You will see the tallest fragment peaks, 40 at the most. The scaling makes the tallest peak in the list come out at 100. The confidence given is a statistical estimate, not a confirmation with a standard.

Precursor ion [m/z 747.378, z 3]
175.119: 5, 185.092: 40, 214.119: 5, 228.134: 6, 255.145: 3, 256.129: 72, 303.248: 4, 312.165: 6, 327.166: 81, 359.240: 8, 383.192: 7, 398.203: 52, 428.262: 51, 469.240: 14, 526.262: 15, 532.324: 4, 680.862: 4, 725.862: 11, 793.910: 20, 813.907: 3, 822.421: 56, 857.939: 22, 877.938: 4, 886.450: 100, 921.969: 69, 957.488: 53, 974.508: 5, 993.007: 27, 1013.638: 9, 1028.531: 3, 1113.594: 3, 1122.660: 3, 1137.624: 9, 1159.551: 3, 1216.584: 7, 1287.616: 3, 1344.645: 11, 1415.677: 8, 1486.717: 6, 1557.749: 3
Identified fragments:
y1+: 175.12
y4+: 428.26
y9+: 974.51
y12++: 680.86
y14++: 793.91
y15++: 822.42
y16++: 857.94
y17++: 886.45
y18++: 921.97
y19++: 957.49
y20++: 993.01
y21++: 1028.53
b2+: 185.09
b3+: 256.13
b4+: 327.17
b5+: 398.20
b6+: 469.24
b7+: 526.26
y2-NH3+: 255.15
y3-NH3+: 312.17
y15-NH3++: 813.91
y17-NH3++: 877.94
a3+: 228.13
int(AAA): 214.12
Best match: [Acetyl]-AAAAAAGAGPEMVRGQVFDVGPR
Certainty: 99%
Other candidates: n/a
Modifications: acetylation on the N-terminus
Calculated monoisotopic mass: 2239.1168 Da
Share of listed intensity explained: 88%
From protein: Mitogen-activated protein kinase 1 (MAPK1, P28482)
Organism: Homo sapiens
Order not fixed by the main ion series: A1-A2, P10-E11, M12-R14, G15-D19, V20-P22

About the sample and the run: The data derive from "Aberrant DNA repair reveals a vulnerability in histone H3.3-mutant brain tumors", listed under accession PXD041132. Sample organism: Homo sapiens. The sample: strain: U2OS; material: cells (histone gel bands from total extract). Digestion was done with trypsin. The measurements used Q Exactive HF as the mass spectrometer and HCD for fragmentation.